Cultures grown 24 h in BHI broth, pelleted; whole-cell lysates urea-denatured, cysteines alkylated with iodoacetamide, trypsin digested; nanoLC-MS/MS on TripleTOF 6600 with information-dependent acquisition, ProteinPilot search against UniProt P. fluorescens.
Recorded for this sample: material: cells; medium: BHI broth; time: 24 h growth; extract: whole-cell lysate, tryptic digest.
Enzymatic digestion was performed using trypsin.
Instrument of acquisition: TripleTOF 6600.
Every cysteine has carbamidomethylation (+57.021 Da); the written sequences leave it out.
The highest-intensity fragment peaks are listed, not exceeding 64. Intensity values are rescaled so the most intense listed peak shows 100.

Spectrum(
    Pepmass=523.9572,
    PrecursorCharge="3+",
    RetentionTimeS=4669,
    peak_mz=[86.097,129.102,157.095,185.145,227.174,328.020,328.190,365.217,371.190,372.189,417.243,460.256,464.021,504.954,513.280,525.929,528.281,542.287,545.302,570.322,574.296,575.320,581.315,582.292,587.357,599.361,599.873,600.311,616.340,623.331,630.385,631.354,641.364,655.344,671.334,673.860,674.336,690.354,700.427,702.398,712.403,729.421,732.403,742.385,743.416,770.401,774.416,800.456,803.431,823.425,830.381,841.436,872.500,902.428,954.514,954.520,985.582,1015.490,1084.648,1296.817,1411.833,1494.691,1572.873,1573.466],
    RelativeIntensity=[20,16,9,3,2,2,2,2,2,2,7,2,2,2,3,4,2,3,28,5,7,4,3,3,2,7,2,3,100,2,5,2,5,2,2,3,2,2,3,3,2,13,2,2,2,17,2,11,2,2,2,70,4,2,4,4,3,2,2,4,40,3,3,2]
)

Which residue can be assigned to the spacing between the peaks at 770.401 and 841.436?
Difference 71.035, in line with alanine (A) (residue mass 71.037).

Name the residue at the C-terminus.
R, arginine.

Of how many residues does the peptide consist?
15 amino acid residues.

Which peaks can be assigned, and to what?
417.24 y3 +IER; 545.30 y4 +Q; 616.34 y5 +A; 729.42 y6 +I; 365.22 y6++; 800.46 y7 +A; 372.19 b4; 570.32 b6 +VV; 641.36 b7 +A; 770.40 b8 +E; 841.44 b9 +A; 954.52 b10 +I; 513.28 b11++ +A; 528.28 y4-NH3; 712.40 y6-NH3; 823.43 b9-H2O; 371.19 internal QIE; 86.10 imm(L/I)

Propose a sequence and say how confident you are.
AGDKVVAEAIAQIER (0.99)